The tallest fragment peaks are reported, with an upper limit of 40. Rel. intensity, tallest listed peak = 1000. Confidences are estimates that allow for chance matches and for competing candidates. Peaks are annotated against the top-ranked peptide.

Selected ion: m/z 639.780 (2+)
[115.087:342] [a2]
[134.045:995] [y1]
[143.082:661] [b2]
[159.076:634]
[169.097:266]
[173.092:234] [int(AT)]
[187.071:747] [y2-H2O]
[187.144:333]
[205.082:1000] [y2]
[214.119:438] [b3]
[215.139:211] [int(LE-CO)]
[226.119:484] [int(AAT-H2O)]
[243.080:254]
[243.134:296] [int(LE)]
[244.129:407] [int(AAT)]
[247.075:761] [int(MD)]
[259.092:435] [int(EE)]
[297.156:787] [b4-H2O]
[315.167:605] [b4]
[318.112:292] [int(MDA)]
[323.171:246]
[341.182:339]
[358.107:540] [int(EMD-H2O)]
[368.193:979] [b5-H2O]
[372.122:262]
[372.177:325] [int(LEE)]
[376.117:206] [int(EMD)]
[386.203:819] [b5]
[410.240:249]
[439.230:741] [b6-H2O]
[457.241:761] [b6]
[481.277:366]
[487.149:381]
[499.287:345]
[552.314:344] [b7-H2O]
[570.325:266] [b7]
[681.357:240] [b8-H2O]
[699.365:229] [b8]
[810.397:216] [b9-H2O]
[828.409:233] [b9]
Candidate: AAATAALEEMDAD (99%)
Modifications: none; Chemical formula: C51H83N13O23S; Monoisotopic mass: 1277.5445 Da; Observed mass: 1277.545 Da; Order taken from the database: M10-D11

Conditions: Protease used: trypsin. Mass spectrometer: Orbitrap Fusion. Fragmentation method: HCD.